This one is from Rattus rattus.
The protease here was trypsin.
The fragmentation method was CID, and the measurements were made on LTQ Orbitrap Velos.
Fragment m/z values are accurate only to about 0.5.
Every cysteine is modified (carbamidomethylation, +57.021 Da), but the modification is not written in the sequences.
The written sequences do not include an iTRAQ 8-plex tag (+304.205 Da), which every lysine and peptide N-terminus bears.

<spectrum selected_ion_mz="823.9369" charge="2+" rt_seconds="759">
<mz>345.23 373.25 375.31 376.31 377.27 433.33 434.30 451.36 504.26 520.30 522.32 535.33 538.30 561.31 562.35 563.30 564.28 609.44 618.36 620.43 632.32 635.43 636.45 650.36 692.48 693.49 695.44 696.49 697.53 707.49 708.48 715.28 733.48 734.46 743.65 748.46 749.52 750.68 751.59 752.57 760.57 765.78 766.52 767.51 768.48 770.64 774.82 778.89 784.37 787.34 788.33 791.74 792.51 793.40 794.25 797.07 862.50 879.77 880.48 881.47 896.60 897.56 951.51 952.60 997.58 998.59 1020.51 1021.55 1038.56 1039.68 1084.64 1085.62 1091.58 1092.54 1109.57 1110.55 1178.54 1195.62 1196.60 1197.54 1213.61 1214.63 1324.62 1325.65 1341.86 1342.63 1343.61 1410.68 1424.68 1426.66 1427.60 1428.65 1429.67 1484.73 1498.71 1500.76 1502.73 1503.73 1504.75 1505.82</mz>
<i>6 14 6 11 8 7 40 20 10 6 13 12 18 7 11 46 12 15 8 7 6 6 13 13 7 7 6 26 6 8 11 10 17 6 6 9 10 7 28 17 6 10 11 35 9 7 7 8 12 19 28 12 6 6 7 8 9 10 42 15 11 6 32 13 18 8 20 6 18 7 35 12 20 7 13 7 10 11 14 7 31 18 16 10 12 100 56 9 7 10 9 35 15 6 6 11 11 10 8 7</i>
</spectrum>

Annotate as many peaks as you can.
451.36  y1 +K
538.30  y2 +S
609.44  y3 +A
696.49  y4 +S
767.51  y5 +A
896.60  y6 +E
997.58  y7 +T
1084.64  y8 +S
1213.61  y9 +E
434.30  b1 +E
563.30  b2 +E
650.36  b3 +S
880.48  b5 +TE
951.51  b6 +A
1038.56  b7 +S
1109.57  b8 +A
1196.60  b9 +S
433.33  y1-H2O
520.30  y2-H2O
749.52  y5-H2O
375.31  y5-H2O^2+
1195.62  y9-H2O
632.32  b3-H2O
733.48  b4-H2O
862.50  b5-H2O
1020.51  b7-H2O
1091.58  b8-H2O
1178.54  b9-H2O
535.33  a2
564.28  b2 isotope
697.53  y4 isotope
734.46  b4-H2O isotope
768.48  y5 isotope
881.47  b5 isotope
897.56  y6 isotope
952.60  b6 isotope
998.59  y7 isotope
1039.68  b7 isotope
1085.62  y8 isotope
1092.54  b8-H2O isotope
1110.55  b8 isotope
1197.54  b9 isotope
1214.63  y9 isotope

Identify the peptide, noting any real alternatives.
EESTEASASK (confidence 99%)

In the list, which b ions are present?
b1, b2, b3, b5, b6, b7, b8 and b9.

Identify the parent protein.
Histocompatibility 13 (Predicted), isoform CRA_d (Hm13, A6KHP9, Rattus norvegicus), residues 362 to 371.